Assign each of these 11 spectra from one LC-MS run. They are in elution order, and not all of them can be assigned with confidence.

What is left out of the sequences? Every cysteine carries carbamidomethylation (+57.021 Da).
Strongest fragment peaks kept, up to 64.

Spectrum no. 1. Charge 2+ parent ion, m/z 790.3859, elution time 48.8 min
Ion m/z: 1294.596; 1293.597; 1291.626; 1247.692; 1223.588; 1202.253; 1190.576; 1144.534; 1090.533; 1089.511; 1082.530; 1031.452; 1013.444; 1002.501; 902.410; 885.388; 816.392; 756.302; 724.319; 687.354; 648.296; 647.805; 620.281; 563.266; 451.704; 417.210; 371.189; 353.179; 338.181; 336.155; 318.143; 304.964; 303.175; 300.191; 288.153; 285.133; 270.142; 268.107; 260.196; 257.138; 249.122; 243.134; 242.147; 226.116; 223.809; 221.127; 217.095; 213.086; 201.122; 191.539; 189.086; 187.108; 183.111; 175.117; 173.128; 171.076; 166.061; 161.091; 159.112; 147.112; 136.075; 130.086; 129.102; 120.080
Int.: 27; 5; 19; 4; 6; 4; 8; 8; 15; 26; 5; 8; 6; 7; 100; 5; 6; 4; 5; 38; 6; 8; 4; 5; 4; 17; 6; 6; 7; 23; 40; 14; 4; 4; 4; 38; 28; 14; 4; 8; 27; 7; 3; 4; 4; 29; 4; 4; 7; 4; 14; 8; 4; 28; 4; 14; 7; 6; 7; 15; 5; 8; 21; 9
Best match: TSVTTSVSEPWTQR with an M+1 precursor - 99%
Modifications: none
Bond coverage: 9 of 13
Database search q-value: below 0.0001
Protein's organism: Mus musculus
Observed mass: 1578.757 Da (M+1 peak)
Assigned peaks:
175.117 → y1
303.175 → y2
687.354 → y5
816.392 → y6
1002.501 → y8
1089.511 → y9
1190.576 → y10
1291.626 → y11
189.086 → b2
288.153 → b3
171.076 → b2-H2O
270.142 → b3-H2O
371.189 → b4-H2O
161.091 → a2

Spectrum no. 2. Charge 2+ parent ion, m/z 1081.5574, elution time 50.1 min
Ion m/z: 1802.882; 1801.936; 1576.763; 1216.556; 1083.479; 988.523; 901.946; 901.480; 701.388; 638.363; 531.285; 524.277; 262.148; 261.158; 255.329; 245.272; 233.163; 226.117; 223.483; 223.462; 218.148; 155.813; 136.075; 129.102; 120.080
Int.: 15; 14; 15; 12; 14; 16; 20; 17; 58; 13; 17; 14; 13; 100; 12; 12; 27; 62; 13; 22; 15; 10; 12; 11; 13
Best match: IFVPQTEETQSTVAVNQAAK with an M+1 precursor - 90%
Modifications: none
Bond coverage: 6 of 19
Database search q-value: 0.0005
Protein's organism: Mus musculus
Observed mass: 2161.100 Da (M+1 peak)
Assigned peaks:
218.148 → y2
531.285 → y5
701.388 → y7
988.523 → y10
1576.763 → y15
261.158 → b2
129.102 → y1-H2O
233.163 → a2
226.117 → int(PQ)
120.080 → imm F

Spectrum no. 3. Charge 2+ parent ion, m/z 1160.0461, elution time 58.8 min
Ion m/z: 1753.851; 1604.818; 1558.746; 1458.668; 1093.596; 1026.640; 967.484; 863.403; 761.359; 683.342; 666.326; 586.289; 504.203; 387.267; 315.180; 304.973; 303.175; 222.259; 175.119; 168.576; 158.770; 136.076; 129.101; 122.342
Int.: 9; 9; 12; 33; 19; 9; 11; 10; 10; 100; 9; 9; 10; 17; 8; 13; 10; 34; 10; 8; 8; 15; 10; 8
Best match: KEMSADVVCMSLANVPPGEQR with an M+1 precursor - 90%
Modifications: only the fixed ones
Bond coverage: 6 of 20
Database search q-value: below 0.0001
Protein's organism: Mus musculus
Observed mass: 2318.078 Da (M+1 peak)
Assigned peaks:
175.119 → y1
303.175 → y2
586.289 → y5
683.342 → y6
967.484 → y9
1458.668 → y13

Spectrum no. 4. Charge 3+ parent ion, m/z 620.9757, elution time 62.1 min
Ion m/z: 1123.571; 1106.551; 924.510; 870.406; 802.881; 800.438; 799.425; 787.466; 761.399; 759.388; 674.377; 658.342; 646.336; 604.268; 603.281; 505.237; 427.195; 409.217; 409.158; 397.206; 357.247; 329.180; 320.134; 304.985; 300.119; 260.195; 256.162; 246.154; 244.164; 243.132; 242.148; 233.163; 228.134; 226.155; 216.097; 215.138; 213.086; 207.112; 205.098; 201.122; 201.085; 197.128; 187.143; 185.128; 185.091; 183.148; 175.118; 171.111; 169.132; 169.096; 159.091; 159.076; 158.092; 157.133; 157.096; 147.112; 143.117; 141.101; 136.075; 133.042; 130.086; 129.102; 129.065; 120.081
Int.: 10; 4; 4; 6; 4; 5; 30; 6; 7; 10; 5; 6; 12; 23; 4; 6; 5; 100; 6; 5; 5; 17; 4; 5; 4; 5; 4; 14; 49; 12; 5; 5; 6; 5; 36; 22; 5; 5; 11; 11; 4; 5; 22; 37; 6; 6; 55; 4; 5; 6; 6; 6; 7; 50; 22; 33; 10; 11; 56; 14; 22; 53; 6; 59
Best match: AIAPPYSLCQTGEDLPK with an M+1 precursor - 90%
Modifications: only the fixed ones
Bond coverage: 7 of 16
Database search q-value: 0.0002
Protein's organism: Mus musculus
Observed mass: 1859.905 Da (M+1 peak)
Assigned peaks:
147.112 → y1
244.164 → y2
357.247 → y3
658.342 → y6
759.388 → y7
802.881 → y14++
185.128 → b2
256.162 → b3
129.102 → y1-H2O
130.086 → y1-NH3
226.155 → y2-H2O
870.406 → y8-NH3
157.133 → a2
133.042 → imm C(cam)
136.075 → imm Y

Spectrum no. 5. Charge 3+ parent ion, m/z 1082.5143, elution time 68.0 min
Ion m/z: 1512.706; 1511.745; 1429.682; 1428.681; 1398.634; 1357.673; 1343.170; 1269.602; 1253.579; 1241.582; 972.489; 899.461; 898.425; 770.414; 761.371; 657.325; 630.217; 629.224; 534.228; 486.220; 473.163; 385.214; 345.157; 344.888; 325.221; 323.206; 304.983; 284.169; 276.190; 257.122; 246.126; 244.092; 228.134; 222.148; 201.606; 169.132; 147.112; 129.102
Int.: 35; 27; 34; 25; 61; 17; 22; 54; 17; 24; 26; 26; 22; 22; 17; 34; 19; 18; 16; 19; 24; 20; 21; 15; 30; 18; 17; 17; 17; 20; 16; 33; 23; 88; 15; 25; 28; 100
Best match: NDQDSSPVKPCYLNILENEQQLNSATHK with an M+3 precursor - 90%
Modifications: only the fixed ones
Bond coverage: 10 of 27
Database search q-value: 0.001
Protein's organism: Mus musculus
Observed mass: 3244.521 Da (M+3 peak)
Assigned peaks:
147.112 → y1
284.169 → y2
385.214 → y3
657.325 → y6
770.414 → y7
1269.602 → y11
1398.634 → y12
1511.745 → y13
473.163 → b4
486.220 → b9++
1429.682 → b25++
129.102 → y1-H2O
629.224 → b6-H2O
325.221 → int(PVK)

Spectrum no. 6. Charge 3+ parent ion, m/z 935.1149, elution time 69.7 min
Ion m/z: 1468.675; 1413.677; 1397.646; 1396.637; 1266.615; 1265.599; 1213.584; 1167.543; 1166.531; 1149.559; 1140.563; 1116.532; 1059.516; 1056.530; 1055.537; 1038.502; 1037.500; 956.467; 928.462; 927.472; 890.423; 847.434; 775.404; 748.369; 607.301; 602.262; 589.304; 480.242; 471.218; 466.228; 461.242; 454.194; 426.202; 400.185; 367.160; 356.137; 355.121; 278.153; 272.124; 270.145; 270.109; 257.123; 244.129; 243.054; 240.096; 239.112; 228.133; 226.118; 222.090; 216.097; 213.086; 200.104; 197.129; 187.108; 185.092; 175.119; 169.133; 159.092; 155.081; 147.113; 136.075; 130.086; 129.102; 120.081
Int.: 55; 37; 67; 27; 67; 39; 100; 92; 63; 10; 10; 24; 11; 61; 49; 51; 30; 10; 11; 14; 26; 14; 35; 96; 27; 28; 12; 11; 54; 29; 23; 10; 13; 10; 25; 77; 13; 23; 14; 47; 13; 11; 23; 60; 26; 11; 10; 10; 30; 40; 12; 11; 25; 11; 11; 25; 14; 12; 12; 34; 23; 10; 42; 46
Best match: VPTPSSVTSAETSSQQPGPDVPMLEMK with an M+3 precursor - 90%
Modifications: none
Bond coverage: 10 of 26
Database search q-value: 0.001
Observed mass: 2802.323 Da (M+3 peak)
Assigned peaks:
147.113 → y1
278.153 → y2
748.369 → y6
847.434 → y7
1059.516 → y9
1116.532 → y10
1213.584 → y11
607.301 → y11++
197.129 → b2
927.472 → b10
1056.530 → b11
129.102 → y1-H2O
130.086 → y1-NH3
1038.502 → b11-H2O
169.133 → a2
270.109 → int(GPD)
272.124 → int(PSS)
367.160 → int(PGPD)
466.228 → int(PGPDV)
602.262 → int(PMLEM)

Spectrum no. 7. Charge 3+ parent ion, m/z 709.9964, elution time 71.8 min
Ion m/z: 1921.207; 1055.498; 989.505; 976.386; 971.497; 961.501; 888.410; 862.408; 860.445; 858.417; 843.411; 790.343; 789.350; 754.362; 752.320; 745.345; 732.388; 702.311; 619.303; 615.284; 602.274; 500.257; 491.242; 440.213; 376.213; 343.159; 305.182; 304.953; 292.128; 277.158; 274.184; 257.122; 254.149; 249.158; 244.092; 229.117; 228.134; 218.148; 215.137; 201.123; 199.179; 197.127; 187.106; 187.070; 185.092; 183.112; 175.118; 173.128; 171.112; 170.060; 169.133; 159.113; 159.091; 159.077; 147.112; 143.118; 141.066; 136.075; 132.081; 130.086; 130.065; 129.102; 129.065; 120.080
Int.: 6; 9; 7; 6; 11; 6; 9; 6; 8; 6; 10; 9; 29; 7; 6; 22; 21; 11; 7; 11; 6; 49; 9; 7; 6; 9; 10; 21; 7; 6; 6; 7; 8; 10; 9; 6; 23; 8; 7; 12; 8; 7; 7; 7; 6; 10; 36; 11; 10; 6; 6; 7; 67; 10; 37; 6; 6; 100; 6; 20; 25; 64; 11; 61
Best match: VQDSTMQWYQQLQDASAK with an M+1 precursor - 99%
Modifications: none
Bond coverage: 11 of 17
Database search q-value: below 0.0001
Protein's organism: Mus musculus
Observed mass: 2126.967 Da (M+1 peak)
Assigned peaks:
147.112 → y1
218.148 → y2
305.182 → y3
376.213 → y4
491.242 → y5
619.303 → y6
732.388 → y7
860.445 → y8
228.134 → b2
343.159 → b3
790.343 → b7
129.102 → y1-H2O
130.086 → y1-NH3
201.123 → y2-NH3
602.274 → y6-NH3
843.411 → y8-NH3
971.497 → y9-NH3
136.075 → imm Y
159.091 → imm W

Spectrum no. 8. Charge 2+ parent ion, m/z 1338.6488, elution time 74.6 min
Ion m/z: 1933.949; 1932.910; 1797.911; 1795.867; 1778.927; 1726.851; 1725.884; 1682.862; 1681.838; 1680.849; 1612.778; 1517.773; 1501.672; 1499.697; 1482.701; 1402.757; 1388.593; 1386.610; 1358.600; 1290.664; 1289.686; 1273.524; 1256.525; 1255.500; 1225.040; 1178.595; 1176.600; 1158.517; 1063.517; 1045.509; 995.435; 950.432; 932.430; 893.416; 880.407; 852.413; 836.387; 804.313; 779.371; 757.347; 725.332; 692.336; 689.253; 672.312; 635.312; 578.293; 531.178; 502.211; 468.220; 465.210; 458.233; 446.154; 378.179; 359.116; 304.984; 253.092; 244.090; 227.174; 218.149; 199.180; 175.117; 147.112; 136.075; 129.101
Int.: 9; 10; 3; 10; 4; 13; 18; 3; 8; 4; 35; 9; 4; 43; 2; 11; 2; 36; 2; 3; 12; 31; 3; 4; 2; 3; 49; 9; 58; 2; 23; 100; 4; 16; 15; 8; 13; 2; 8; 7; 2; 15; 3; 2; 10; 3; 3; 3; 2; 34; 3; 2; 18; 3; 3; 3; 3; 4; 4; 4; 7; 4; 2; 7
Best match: LLQDDSAHDYDLIIIGGGSGGLSCAK with an M+1 precursor - 99%
Modifications: only the fixed ones
Bond coverage: 21 of 25
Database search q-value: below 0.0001
Protein's organism: Mus musculus
Observed mass: 2675.283 Da (M+1 peak)
Assigned peaks:
147.112 → y1
218.149 → y2
378.179 → y3
465.210 → y4
578.293 → y5
635.312 → y6
692.336 → y7
779.371 → y8
836.387 → y9
893.416 → y10
950.432 → y11
1063.517 → y12
1176.600 → y13
1289.686 → y14
1402.757 → y15
1517.773 → y16
1680.849 → y17
1795.867 → y18
1932.910 → y19
227.174 → b2
672.312 → b6
880.407 → b8
995.435 → b9
1158.517 → b10
1273.524 → b11
1386.610 → b12
1499.697 → b13
1612.778 → b14
1725.884 → b15
129.101 → y1-H2O
932.430 → y11-H2O
1045.509 → y12-H2O
725.332 → b7-H2O
1255.500 → b11-H2O
199.180 → a2
852.413 → a8
244.090 → int(QD)
253.092 → int(HD)
359.116 → int(QDD)
531.178 → int(HDYD)
136.075 → imm Y

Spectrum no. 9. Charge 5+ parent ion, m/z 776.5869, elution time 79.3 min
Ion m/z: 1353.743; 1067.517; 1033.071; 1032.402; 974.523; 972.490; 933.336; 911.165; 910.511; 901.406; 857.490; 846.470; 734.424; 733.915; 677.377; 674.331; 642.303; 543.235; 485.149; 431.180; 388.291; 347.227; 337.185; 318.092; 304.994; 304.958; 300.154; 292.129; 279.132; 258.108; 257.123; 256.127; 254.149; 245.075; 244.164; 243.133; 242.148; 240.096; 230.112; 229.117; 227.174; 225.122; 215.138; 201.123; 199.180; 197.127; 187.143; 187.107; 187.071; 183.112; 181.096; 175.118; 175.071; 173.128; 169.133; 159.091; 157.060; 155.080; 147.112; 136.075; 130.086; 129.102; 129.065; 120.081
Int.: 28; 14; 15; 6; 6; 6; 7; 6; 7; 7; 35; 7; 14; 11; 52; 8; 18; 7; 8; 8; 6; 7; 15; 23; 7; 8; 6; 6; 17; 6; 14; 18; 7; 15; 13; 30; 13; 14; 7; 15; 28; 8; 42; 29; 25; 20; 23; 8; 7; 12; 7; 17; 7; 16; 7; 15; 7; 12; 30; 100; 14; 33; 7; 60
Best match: SSVGETVYGGSDELSDDITQQQLLPGVKDPNLWTVK with an M+3 precursor - 60% or something else - 40%
Observed mass: 3877.898 Da (M+3 peak)
Assigned peaks:
147.112 → y1
347.227 → y3
857.490 → y7
1353.743 → y12
677.377 → y12++
733.915 → y13++
1033.071 → y18++
175.071 → b2
129.102 → y1-H2O
130.086 → y1-NH3
157.060 → b2-H2O
256.127 → b3-H2O
543.235 → b6-H2O
642.303 → b7-H2O
254.149 → int(PGV)
318.092 → int(SDD)
136.075 → imm Y
159.091 → imm W

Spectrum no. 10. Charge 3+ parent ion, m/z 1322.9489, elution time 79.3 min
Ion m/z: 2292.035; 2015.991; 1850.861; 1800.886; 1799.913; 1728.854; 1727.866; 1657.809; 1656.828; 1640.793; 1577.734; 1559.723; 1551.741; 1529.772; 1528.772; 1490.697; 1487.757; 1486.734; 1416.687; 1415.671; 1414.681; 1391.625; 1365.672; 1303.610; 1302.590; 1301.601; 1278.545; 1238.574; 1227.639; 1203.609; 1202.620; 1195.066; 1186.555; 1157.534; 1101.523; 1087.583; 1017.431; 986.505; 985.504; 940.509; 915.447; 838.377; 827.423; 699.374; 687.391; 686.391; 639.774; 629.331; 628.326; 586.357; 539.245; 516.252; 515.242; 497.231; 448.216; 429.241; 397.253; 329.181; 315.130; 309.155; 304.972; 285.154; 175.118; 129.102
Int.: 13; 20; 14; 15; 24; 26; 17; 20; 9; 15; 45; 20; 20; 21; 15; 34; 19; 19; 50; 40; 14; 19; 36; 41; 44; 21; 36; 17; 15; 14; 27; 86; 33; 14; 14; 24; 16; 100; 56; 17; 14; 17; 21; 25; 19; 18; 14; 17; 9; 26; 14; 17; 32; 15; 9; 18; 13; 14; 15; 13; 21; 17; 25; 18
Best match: VGQYLKDEDDDLVSPPNTEGNQWYDFLQNSTHLK with an M+1 precursor - 90%
Modifications: none
Bond coverage: 16 of 33
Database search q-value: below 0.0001
Protein's organism: Mus musculus
Observed mass: 3965.825 Da (M+1 peak)
Assigned peaks:
397.253 → y3
699.374 → y6
827.423 → y7
940.509 → y8
1087.583 → y9
1202.620 → y10
1365.672 → y11
1551.741 → y12
1850.861 → y15
2292.035 → y19
1195.066 → y20++
1238.574 → y21++
285.154 → b3
448.216 → b4
1278.545 → b11
639.774 → b11++
1391.625 → b12
1490.697 → b13
1577.734 → b14
1186.555 → y20-NH3++
915.447 → b8-H2O
1559.723 → b14-H2O
129.102 → a2
309.155 → int(PPN)
539.245 → int(YDFL)

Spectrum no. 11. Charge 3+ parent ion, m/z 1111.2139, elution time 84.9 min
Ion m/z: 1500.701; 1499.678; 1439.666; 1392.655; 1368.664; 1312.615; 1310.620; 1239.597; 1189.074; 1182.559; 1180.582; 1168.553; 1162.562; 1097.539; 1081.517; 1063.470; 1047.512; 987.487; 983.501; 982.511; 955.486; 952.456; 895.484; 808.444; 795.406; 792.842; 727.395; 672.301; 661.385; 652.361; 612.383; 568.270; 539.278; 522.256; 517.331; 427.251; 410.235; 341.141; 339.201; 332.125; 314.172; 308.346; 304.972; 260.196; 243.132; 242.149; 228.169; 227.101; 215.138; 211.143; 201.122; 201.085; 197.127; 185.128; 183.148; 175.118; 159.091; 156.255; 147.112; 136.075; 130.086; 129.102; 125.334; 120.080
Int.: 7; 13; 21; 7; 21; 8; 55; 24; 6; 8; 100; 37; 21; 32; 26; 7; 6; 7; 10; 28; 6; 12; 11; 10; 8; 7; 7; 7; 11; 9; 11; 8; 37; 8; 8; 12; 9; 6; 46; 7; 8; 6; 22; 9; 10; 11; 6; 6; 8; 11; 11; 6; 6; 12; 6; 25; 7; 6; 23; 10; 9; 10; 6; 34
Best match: EEITTQHLEVPLQAEIMEAADSSFGSSGLLK with an M+1 precursor - 99%
Modifications: none
Bond coverage: 15 of 30
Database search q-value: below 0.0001
Protein's organism: Mus musculus
Observed mass: 3330.620 Da (M+1 peak)
Assigned peaks:
147.112 → y1
260.196 → y2
517.331 → y5
661.385 → y7
808.444 → y8
895.484 → y9
982.511 → y10
1097.539 → y11
1239.597 → y13
1368.664 → y14
1499.678 → y15
952.456 → b8
1081.517 → b9
1180.582 → b10
795.406 → b14++
129.102 → y1-H2O
130.086 → y1-NH3
1162.562 → b10-H2O
183.148 → int(PL-CO)
197.127 → int(VP)
201.085 → int(AE)
211.143 → int(PL)
215.138 → int(IT)
242.149 → int(LQ)
243.132 → int(EI)
332.125 → int(MEA)
339.201 → int(PLQ)
410.235 → int(PLQA)
539.278 → int(PLQAE)
652.361 → int(PLQAEI)
120.080 → imm F

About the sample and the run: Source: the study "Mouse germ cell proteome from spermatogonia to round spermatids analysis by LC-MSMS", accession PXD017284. Sample species: Mus musculus. Proteomic profiling of mouse male germ cells isolated at nine sub-stages of spermatogenesis, from spermatogonia through meiosis to round spermatids. Each sample's peptides were split into five high-pH fractions and each fraction was analysed three times. Experimental condition: material: male germ cells; fraction: fraction 2. Peptides were generated by digestion with trypsin. Instrument used: Q Exactive HF. Fragmentation used: HCD.